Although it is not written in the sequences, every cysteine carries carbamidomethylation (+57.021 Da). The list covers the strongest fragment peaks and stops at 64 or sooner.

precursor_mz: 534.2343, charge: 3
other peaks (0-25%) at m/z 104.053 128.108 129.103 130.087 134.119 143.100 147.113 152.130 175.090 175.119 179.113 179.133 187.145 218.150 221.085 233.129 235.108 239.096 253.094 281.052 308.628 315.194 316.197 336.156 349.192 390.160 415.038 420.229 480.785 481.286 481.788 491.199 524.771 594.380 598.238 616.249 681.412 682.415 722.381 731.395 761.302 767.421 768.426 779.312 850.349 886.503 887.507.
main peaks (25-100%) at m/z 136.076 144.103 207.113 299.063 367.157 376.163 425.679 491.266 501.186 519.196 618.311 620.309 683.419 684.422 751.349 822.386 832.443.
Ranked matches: {"EHHDPYAMEAAMAK": "99%"}
Mods: none | Formula: C68H101N19O22S2 | Explained intensity: 48% | Bond coverage: 10 of 13 | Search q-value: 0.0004 | Observed mass: 1599.681 Da
Matched peaks: {"147.113": "y1", "218.150": "y2", "349.192": "y3", "420.229": "y4", "491.266": "y5", "620.309": "y6", "751.349": "y7", "822.386": "y8", "519.196": "b4", "616.249": "b5", "308.628": "b5^2", "779.312": "b6", "390.160": "b6^2", "850.349": "b7", "425.679": "b7^2", "491.199": "b8^2", "129.103": "y1-H2O", "130.087": "y1-NH3", "501.186": "b4-H2O", "598.238": "b5-H2O", "761.302": "b6-H2O", "207.113": "int YA-CO", "235.108": "int YA", "253.094": "int HD", "104.053": "immonium M", "136.076": "immonium Y"}

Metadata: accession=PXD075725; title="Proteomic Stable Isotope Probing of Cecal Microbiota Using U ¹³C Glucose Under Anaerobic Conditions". Conditions of this sample: organism: mouse cecal microbiota; treatment: 100% U-13C glucose labelling; medium: deoxygenated M9 medium with 0.3 g/L sodium thioglycolate; setting: anaerobic incubation. Proteins were subjected to digestion with trypsin. The measurements used Orbitrap Fusion Lumos as the mass spectrometer and HCD for fragmentation.